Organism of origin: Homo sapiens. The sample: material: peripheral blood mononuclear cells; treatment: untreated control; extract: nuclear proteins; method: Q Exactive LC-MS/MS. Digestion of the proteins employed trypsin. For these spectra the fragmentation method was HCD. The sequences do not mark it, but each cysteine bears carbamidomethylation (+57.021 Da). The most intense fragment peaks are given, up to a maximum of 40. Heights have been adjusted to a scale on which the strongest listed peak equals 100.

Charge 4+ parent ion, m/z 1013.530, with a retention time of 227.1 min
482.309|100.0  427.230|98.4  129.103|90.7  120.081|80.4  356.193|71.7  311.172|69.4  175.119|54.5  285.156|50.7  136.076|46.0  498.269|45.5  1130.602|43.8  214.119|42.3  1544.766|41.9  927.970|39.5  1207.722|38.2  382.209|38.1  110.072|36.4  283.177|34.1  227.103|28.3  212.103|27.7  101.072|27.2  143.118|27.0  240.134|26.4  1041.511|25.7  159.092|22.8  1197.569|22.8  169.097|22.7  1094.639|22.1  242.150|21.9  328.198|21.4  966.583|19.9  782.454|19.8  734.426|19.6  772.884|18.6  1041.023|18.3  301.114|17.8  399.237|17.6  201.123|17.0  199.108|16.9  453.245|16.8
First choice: AAAAAAAPEPPLGLQQLSALQPEPGGVPLHSSWTFWLDR with an M+1 precursor - fairly confident, 90%
Protein's organism: Homo sapiens
Matched peaks: imm. Q = 101.072, imm. H = 110.072, imm. F = 120.081, imm. W = 159.092, internal-AP = 169.097, y1 = 175.119, internal-PE-CO = 199.108, internal-LS = 201.123, internal-PGG = 212.103, b3 = 214.119, internal-PE = 227.103, internal-AAP = 240.134, internal-LQ = 242.150, b4 = 285.156, internal-AAAP = 311.172, a5 = 328.198, b5 = 356.193, a6 = 399.237, b6 = 427.230, b7 = 498.269, y12²⁺ = 772.884, y16²⁺ = 927.970, y18²⁺ = 1041.023, y9 = 1197.569, y12 = 1544.766